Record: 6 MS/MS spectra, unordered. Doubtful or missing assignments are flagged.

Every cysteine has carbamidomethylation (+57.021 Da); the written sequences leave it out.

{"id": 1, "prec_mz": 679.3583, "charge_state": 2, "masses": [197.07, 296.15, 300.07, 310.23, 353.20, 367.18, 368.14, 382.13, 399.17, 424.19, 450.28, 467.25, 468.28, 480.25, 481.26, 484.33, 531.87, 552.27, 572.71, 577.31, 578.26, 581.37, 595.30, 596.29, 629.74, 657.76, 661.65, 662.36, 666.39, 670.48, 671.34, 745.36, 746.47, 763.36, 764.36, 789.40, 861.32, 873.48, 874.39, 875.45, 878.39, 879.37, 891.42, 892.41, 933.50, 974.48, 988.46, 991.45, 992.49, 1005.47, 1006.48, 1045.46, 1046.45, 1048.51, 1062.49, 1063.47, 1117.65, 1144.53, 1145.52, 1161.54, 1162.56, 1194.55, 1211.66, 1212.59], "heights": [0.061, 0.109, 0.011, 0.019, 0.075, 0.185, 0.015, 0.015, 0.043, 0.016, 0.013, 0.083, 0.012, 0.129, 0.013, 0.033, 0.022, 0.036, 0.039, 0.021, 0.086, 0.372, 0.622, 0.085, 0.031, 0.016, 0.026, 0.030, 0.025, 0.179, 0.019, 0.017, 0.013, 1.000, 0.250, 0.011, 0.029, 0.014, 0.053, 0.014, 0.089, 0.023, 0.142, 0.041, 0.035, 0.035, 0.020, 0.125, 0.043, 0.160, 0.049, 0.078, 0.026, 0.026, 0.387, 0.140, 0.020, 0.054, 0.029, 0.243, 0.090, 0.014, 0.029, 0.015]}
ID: (+26)-VAVGNQPADIGYK
Conf.: fair, 65%
Other possibilities: none of these (speculative, 35%)
Observed mass: 1356.702 Da
Fragment annotation: 763.36 -> y7, 595.30 -> y5 or b6, 1062.49 -> y10, 581.37 -> y11^2, 764.36 -> y7 isotope, 1161.54 -> y11, 367.18 -> y3, 670.48 -> p-18^2, 1005.47 -> y9, 891.42 -> y8, 1063.47 -> y10 isotope, 480.25 -> y4, 991.45 -> b10, 296.15 -> b3, 1162.56 -> y11 isotope, 878.39 -> b9, 578.26 -> b6-17 or y5-17, 467.25 -> b5, 1045.46 -> y10-17, 353.20 -> b4, 197.07 -> b2, 1144.53 -> y11-17, 874.39 -> y8-17, 1006.48 -> y9 isotope, 992.49 -> b10 isotope, 892.41 -> y8 isotope, 974.48 -> b10-17, 1211.66 -> b12, 861.32 -> b9-17, 1145.52 -> y11-17 isotope, 1046.45 -> y10-17 isotope, 1048.51 -> b11, 666.39 -> y6, 879.37 -> b9 isotope, 531.87 -> y10^2, 988.46 -> y9-17, 368.14 -> y3 isotope, 1212.59 -> b12 isotope, 1194.55 -> b12-17, 875.45 -> y8-17 isotope, 481.26 -> y4 isotope, 468.28 -> b5 isotope

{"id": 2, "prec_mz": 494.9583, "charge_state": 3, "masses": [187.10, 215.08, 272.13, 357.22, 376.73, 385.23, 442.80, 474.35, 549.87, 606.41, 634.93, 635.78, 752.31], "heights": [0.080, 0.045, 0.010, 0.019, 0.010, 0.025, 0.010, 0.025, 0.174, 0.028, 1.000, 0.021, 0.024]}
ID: TIGILTK(+4)PDLMDR(+6)
Conf.: good, 90%
Observed mass: 1481.853 Da
Fragment annotation: 634.93 -> y11^2, 549.87 -> y9^2, 187.10 -> a2, 215.08 -> b2, 606.41 -> y10^2, 385.23 -> b4, 752.31 -> y6, 272.13 -> b3

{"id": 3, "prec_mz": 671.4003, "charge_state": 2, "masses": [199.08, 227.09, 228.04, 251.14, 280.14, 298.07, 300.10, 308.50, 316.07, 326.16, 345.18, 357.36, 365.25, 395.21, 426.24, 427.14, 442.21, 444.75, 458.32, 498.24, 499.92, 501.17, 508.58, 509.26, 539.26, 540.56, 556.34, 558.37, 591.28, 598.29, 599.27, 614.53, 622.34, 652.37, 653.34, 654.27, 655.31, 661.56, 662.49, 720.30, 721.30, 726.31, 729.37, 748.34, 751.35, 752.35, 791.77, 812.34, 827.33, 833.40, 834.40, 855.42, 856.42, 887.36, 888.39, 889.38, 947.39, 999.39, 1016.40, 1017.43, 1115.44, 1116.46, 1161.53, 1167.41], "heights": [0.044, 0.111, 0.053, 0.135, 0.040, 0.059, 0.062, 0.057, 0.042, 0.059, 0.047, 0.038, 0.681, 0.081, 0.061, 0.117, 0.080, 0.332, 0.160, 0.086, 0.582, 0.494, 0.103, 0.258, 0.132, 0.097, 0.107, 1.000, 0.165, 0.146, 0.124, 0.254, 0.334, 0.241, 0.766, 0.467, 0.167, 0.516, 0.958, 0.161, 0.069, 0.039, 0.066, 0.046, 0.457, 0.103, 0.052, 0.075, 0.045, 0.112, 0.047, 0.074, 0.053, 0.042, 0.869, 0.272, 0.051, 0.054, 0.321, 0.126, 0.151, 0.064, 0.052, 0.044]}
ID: LLVQHEINTLR(+6)
Conf.: firm, 99%
Observed mass: 1340.786 Da
Fragment annotation: 558.37 -> y9^2, 662.49 -> p-18^2, 888.39 -> y7, 751.35 -> y6, 622.34 -> y5, 444.75 -> y7^2, 1016.40 -> y8, 889.38 -> y7 isotope, 509.26 -> y4, 591.28 -> b5, 720.30 -> b6, 1115.44 -> y9, 1017.43 -> y8 isotope, 833.40 -> b7, 227.09 -> b2, 508.58 -> y8^2, 752.35 -> y6 isotope, 395.21 -> y3, 721.30 -> b6 isotope, 1116.46 -> y9 isotope, 426.24 -> a4, 326.16 -> b3, 298.07 -> a3, 999.39 -> y8-17, 1161.53 -> b10, 947.39 -> b8, 834.40 -> b7 isotope, 199.08 -> a2

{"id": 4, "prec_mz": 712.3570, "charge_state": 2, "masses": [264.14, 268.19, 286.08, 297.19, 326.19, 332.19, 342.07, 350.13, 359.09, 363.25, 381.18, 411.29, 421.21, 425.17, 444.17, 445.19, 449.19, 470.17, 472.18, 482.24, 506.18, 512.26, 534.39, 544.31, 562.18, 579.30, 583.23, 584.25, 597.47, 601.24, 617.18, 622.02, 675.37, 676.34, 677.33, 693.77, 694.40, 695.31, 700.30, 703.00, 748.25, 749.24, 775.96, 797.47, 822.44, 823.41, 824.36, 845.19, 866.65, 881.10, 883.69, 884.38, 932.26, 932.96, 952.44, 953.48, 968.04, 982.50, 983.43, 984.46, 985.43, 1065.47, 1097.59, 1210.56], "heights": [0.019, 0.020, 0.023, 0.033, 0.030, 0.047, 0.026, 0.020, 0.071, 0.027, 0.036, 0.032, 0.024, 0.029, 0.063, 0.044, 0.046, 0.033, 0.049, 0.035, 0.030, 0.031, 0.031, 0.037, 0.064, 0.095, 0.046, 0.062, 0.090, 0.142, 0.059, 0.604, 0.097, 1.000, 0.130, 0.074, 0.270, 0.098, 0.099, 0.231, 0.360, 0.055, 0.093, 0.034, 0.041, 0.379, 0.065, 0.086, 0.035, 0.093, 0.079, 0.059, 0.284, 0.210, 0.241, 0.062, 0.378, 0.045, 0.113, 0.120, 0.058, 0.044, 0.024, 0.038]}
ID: WGDIEFPPPFGR(+6)
Conf.: firm, 99%
Observed mass: 1422.699 Da
Fragment annotation: 676.34 -> y6, 823.41 -> y7, 748.25 -> b6, 952.44 -> y8, 601.24 -> b5, 677.33 -> y6 isotope, 579.30 -> y5, 845.19 -> b7, 359.09 -> b3, 824.36 -> y7 isotope, 562.18 -> y5-17, 444.17 -> a4, 953.48 -> y8 isotope, 749.24 -> b6 isotope, 472.18 -> b4, 583.23 -> b5-18, 1065.47 -> y9, 482.24 -> y4

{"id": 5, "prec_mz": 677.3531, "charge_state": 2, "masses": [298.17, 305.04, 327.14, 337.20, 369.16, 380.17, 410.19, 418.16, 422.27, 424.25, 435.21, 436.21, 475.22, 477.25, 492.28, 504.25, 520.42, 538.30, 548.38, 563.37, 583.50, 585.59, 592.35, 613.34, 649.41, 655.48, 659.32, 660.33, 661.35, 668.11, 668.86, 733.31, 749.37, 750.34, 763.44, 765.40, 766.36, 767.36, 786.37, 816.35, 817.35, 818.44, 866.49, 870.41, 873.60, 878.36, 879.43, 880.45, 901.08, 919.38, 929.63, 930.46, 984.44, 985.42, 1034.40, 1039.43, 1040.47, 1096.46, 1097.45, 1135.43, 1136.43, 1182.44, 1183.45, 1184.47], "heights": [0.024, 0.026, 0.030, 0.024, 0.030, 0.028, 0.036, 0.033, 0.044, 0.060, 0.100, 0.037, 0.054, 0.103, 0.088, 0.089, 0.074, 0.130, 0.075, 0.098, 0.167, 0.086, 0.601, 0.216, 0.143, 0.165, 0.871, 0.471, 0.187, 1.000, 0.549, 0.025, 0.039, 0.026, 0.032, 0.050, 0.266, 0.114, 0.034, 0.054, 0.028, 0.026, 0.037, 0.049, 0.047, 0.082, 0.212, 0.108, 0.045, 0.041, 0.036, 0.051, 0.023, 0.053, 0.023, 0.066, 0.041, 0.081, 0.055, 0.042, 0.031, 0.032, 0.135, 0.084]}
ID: VASGCLDINSSVK(+4)
Conf.: firm, 99%
Observed mass: 1352.692 Da
Fragment annotation: 668.11 -> p-18^2, 592.35 -> y11^2, 766.36 -> y7, 879.43 -> y8, 1183.45 -> y11, 538.30 -> y5, 767.36 -> y7 isotope, 880.45 -> y8 isotope, 1184.47 -> y11 isotope, 1096.46 -> y10, 1039.43 -> y9, 424.25 -> y4, 1097.45 -> y10 isotope, 475.22 -> b5, 816.35 -> b8, 930.46 -> b9, 1040.47 -> y9 isotope, 749.37 -> y7-17, 817.35 -> b8 isotope, 337.20 -> y3

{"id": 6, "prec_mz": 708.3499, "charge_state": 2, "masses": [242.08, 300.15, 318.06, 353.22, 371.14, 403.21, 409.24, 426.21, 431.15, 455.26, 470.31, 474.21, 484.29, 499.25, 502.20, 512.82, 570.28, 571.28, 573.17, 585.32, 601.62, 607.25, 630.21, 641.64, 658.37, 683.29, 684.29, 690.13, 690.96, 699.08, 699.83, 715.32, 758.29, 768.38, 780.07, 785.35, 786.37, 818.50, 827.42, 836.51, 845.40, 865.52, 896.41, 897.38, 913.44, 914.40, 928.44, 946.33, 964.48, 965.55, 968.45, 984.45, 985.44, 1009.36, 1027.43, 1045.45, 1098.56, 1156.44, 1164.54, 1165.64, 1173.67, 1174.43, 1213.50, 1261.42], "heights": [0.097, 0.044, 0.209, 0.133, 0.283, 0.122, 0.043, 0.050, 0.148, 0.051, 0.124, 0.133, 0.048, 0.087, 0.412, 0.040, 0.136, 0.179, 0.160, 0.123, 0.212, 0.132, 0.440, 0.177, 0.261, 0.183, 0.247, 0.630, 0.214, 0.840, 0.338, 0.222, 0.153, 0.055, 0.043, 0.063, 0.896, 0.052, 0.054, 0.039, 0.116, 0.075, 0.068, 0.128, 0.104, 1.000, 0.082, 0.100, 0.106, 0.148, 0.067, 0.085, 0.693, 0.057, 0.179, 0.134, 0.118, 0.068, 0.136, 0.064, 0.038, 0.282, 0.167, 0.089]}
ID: AMDLAQAGSTVESK(+8)
Conf.: firm, 99%
Observed mass: 1414.685 Da
Fragment annotation: 914.40 -> y9, 786.37 -> y8, 699.08 -> p-18^2, 985.44 -> y10, 630.21 -> b6, 502.20 -> b5, 371.14 -> y3, 1174.43 -> b12, 658.37 -> y6, 684.29 -> b7-17, 715.32 -> y7, 318.06 -> b3, 683.29 -> b7-18, 571.28 -> y5, 1027.43 -> b11-18, 1213.50 -> y12, 758.29 -> b8, 431.15 -> b4, 1045.45 -> b11, 474.21 -> a5, 353.22 -> y3-18, 607.25 -> y12^2, 897.38 -> y9-17, 470.31 -> y4, 403.21 -> a4, 1098.56 -> y11, 845.40 -> b9, 946.33 -> b10, 242.08 -> y2, 1261.42 -> b13, 928.44 -> b10-18, 896.41 -> y9-18, 1156.44 -> b12-18, 968.45 -> y10-17, 768.38 -> y8-18, 827.42 -> b9-18, 300.15 -> b3-18

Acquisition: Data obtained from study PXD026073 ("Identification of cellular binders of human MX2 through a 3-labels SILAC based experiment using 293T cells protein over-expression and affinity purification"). Biological source: Homo sapiens. SILAC-labelled 293T cells transfected with tagged constructs; streptavidin affinity purification; pooled samples on SDS-PAGE, in-gel trypsin digestion; nanoLC C18 reversed phase, Orbitrap Velos Pro, data-dependent Top20 CID. The digest was prepared with trypsin. Data were collected on LTQ Orbitrap Velos. Fragment m/z values are accurate only to about 0.5.